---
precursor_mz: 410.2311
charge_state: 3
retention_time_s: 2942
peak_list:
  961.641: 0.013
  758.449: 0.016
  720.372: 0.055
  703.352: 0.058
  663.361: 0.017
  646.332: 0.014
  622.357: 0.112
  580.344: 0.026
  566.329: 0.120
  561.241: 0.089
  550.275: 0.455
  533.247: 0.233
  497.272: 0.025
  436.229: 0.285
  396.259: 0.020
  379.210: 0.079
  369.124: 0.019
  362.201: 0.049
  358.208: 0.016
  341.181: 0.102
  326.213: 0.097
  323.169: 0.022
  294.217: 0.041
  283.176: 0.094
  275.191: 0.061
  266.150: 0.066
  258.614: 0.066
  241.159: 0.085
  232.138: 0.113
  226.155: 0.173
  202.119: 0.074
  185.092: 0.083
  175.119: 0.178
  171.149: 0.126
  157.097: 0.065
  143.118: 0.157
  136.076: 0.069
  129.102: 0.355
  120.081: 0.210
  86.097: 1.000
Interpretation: PKPSVGINGFGR (98%)
Mods: none | Chemical formula: C55H89N17O15 | Calculated mass: 1227.6724 Da | Error: -0.8 ppm | Bond coverage: 8 of 11 | Species: Caenorhabditis elegans | Measured neutral mass: 1227.671 Da | Order not shown by the fragments: P1-K2, P3-V5
Matched peaks:
y1 175.119
y2 232.138
y3 379.210
y4 436.229
y5 550.275
y6 663.361
y7 720.372
b2 226.155
b6 566.329
y5-NH3 533.247
y6-NH3 646.332
y7-NH3 703.352
int. VG-CO 129.102
int. VG 157.097
int. PS 185.092
int. PSVG 341.181
L/I immonium 86.097
F immonium 120.081

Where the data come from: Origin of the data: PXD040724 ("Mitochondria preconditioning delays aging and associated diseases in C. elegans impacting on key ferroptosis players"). Sampled organism(s): Caenorhabditis elegans. Recorded for this sample: material: whole worms; extract: tryptic digest of worm lysate. Protein digestion was performed with trypsin. MS/MS acquired on Q Exactive.